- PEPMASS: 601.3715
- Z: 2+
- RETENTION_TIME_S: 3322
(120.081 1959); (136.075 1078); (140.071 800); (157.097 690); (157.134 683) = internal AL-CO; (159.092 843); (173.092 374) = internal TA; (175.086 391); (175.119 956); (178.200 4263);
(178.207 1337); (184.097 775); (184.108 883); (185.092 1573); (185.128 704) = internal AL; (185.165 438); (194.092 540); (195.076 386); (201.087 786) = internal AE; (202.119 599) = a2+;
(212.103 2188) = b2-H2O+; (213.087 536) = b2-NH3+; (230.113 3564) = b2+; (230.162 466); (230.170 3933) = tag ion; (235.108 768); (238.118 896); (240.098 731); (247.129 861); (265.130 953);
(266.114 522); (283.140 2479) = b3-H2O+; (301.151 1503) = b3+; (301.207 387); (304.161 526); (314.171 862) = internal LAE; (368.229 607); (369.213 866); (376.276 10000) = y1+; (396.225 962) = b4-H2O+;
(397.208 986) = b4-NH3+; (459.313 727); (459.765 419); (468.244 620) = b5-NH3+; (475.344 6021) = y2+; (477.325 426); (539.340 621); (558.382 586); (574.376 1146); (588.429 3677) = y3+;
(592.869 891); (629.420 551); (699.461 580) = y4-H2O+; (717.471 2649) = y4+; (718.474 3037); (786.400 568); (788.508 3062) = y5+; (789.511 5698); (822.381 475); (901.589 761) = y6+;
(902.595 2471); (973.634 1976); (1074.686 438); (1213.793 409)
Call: QTALAELVK(tmt)
Confidence in the match: 99%
Other candidates: -
Elemental formula: C51[13C]4H97N12[15N]O16
Monoisotopic mass: 1200.7281 Da
Precursor mass error: +0.3 ppm
From protein: Albumin (Alb, P07724)
Protein's organism: Mus musculus
Order not fixed by the main ion series: Q1-T2

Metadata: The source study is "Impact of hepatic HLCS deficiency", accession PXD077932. Species of origin: Mus musculus. Recorded for this sample: run type: fraction series; material: liver; genotype: Hlcs floxed; time: 24 h fasted; tmt mix: eGFP-injected control and iCre-injected Hlcs liver knockout; fraction: 16. The enzyme used for digestion was trypsin. Spectra were recorded on Orbitrap Fusion Lumos using HCD fragmentation.